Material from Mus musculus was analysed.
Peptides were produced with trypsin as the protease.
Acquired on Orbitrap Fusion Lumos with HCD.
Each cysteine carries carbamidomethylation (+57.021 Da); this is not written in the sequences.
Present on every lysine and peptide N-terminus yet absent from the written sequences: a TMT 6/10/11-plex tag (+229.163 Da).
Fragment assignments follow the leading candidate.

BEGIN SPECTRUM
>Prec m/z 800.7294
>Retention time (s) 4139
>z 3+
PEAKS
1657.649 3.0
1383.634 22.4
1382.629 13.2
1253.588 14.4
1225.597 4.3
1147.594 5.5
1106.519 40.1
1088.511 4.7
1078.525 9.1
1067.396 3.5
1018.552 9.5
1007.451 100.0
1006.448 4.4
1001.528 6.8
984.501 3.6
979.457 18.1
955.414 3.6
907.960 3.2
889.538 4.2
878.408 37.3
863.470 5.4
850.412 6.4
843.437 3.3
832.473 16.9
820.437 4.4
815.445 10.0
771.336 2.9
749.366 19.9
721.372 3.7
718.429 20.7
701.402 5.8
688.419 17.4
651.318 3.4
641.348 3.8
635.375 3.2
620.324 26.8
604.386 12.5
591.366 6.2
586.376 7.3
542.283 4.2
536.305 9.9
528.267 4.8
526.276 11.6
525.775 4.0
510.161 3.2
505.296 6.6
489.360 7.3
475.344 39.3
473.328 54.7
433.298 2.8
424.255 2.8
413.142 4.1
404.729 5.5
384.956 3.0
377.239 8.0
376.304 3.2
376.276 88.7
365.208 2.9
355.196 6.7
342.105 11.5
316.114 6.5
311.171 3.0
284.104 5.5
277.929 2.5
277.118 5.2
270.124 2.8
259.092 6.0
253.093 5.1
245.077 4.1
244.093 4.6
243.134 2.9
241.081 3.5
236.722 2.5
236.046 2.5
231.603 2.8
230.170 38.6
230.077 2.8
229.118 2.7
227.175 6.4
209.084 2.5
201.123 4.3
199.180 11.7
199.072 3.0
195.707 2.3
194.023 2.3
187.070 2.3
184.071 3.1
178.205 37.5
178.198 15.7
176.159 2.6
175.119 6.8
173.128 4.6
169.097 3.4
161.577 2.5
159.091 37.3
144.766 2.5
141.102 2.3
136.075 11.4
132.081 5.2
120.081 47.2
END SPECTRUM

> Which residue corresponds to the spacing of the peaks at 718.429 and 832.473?
The residue mass of asparagine (N) is 114.043, which matches the gap of 114.044.

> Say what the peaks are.
120.081 is imm F, 159.091 is imm W, 201.123 is int EV-CO, 229.118 is int EV, 230.170 is cleaved tag, 241.081 is int EE-H2O, 244.093 is int QD, 245.077 is int DE, 259.092 is int EE, 277.118 is int FE, 376.276 is y1, 377.239 is b1, 475.344 is y2, 505.296 is b2, 586.376 is y3-H2O, 604.386 is y3, 620.324 is b3, 701.402 is y4-NH3, 718.429 is y4, 721.372 is a4, 749.366 is b4, 815.445 is y5-NH3, 832.473 is y5, 850.412 is a5, 878.408 is b5, 979.457 is a6, 1001.528 is y6-NH3, 1007.451 is b6, 1018.552 is y6, 1078.525 is a7, 1088.511 is b7-H2O, 1106.519 is b7, 1147.594 is y7, 1225.597 is a8, 1253.588 is b8, 1382.629 is b9

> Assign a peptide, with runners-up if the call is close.
FQDEEEVFEWNNEVK
ID confidence: 99%

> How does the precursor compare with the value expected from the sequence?
The m/z calculates to 800.7302, so the error is -1.0 ppm.

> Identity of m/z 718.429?
The peak at m/z 718.429 comes from y4, that is, the last 4 residues (NEVK), charge 1+.

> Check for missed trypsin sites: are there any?
No site was missed.